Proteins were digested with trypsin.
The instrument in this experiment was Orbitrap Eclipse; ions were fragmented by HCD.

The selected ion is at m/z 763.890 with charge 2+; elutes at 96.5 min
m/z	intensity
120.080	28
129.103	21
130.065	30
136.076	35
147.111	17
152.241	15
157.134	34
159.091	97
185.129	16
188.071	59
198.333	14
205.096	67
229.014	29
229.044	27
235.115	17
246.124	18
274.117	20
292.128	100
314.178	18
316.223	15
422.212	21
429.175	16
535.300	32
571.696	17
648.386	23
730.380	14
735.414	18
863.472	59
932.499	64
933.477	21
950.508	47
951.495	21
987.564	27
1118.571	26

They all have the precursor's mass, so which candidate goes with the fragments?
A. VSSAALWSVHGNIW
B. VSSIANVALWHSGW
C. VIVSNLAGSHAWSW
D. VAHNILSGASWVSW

Final answer: D, VAHNILSGASWVSW.

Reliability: 0.99
Ion assignments:
292.13 y2
159.09 W immonium
205.10 y1
932.50 b10-H2O
863.47 b9
950.51 b10
535.30 b5
1118.57 b11-H2O
648.39 b6
422.21 b4
933.48 b10-NH3
274.12 y2-H2O
735.41 b7